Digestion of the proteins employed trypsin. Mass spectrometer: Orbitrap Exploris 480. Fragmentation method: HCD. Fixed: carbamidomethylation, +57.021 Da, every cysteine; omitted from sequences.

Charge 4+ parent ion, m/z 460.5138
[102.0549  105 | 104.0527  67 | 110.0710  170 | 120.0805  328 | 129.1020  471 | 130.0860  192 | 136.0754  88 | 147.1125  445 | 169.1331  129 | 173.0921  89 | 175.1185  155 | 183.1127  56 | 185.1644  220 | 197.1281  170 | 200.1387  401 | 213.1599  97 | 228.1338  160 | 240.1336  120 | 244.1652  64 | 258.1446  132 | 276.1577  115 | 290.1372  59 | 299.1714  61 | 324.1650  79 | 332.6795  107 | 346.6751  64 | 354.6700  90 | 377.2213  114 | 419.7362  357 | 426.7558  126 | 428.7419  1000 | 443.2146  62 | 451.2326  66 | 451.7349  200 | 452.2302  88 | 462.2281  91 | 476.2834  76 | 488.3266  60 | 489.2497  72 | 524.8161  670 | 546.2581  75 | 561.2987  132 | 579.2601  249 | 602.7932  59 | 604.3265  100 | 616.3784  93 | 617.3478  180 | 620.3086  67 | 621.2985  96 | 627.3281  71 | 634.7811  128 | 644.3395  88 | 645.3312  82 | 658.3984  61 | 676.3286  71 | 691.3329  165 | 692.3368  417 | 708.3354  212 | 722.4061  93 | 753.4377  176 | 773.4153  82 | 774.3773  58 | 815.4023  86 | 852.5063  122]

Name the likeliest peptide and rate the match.
AHQQNIVPVVHEALKR - 99%

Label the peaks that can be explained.
175.1185  y1
616.3784  y5
753.4377  y6
377.2213  y6^2
852.5063  y7
426.7558  y7^2
476.2834  y8^2
524.8161  y9^2
579.2601  b5
290.1372  b5^2
692.3368  b6
346.6751  b6^2
200.1387  y3-NH3^2
773.4153  b7-H2O
774.3773  b7-NH3
451.2326  int HEAL
102.0549  Imm-E
110.0710  Imm-H

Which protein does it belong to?
tRNA N6-adenosine threonylcarbamoyltransferase (tsaD, Q8A997, Bacteroides thetaiotaomicron), residues 50 to 65 (shared; other genes: 2).

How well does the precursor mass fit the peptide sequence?
The m/z should be 460.5142 in theory, so the error is -0.8 ppm.